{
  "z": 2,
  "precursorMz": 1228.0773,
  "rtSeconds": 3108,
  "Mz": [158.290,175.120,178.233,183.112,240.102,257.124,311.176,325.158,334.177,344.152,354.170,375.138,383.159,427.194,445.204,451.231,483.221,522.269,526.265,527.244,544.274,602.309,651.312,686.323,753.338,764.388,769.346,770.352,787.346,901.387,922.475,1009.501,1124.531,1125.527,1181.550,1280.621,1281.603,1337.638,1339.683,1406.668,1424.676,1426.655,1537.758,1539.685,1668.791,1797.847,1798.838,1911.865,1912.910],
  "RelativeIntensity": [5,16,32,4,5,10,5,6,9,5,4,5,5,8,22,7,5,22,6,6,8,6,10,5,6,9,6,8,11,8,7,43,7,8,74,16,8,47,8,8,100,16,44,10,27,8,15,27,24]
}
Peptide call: TSQQVNQ[Deamidated]MISGVGDSSALEAFER (55%) or TSQQVN[Deamidated]QMISGVGDSSALEAFER (40%)
Positional isomers that this scan does not fully resolve.
Source protein: Uncharacterized protein (I4F81_006798, A0ACC3C2R1)
Location: 439-461
Measured neutral mass: 2454.140 Da
Fragment matches (first sequence):
| m/z | ion |
|---|---|
| 175.120 | y1 |
| 257.124 | int QQ |
| 427.194 | b4-H2O |
| 445.204 | b4 |
| 451.231 | y3 |
| 522.269 | y4 |
| 526.265 | b5-H2O |
| 527.244 | b5-NH3 |
| 544.274 | b5 |
| 651.312 | y5 |
| 764.388 | y6 |
| 769.346 | b7-H2O |
| 787.346 | b7 |
| 901.387 | b8-NH3 |
| 922.475 | y8 |
| 1009.501 | y9 |
| 1124.531 | y10 |
| 1125.527 | y21-NH3²⁺ |
| 1181.550 | y11 |
| 1280.621 | y12 |
| 1337.638 | y13 |
| 1406.668 | y14-H2O |
| 1424.676 | y14 |
| 1537.758 | y15 |
| 1668.791 | y16 |
| 1797.847 | y17 |
| 1798.838 | y17 isotope |
| 1911.865 | y18 |

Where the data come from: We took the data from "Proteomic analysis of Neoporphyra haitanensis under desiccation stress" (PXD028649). The sample was sourced from Pyropia haitanensis. Conditions of this sample: material: thalli; treatment: hydrated (control). Cleavage enzyme: trypsin. The mass spectrometer used was Orbitrap Fusion Lumos, with HCD as the fragmentation method.